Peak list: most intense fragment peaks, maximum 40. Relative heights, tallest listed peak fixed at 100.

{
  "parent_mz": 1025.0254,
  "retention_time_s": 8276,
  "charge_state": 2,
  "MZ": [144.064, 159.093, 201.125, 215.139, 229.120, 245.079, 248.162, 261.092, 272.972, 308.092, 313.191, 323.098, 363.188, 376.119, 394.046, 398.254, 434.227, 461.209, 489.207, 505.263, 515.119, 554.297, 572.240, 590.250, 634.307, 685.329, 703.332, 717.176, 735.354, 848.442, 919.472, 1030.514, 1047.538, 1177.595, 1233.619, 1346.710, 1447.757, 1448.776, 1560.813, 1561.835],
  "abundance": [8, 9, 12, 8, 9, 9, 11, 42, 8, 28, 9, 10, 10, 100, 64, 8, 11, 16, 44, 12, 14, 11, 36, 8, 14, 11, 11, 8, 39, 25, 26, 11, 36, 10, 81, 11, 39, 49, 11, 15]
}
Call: MEDIITLWQALTEAADTK
Confidence in the match: 99%
Also possible: nothing close
Mods: none; Bond coverage: 15 of 17; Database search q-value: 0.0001; Order not fixed by the main ion series: M1-E2, T17-K18
Labelled peaks: 159.093: immonium W; 201.125: int DI-CO; 215.139: int IT; 229.120: int DI; 245.079: int ED; 248.162: y2; 261.092: b2; 313.191: int QAL; 363.188: y3; 376.119: b3; 434.227: y4; 461.209: a4; 489.207: b4; 505.263: y5; 634.307: y6; 685.329: b6-H2O; 703.332: b6; 735.354: y7; 848.442: y8; 919.472: y9; 1030.514: y10-NH3; 1047.538: y10; 1233.619: y11; 1346.710: y12; 1447.757: y13; 1560.813: y14

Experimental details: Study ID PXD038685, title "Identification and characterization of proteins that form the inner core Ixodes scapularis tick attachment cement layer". Species listed for the study: Ixodes scapularis and Oryctolagus cuniculus. Conditions of this sample: extract: urea protein extract, trypsin digest. Proteins were proteolysed with trypsin. Measurements were performed with Q Exactive HF as the instrument.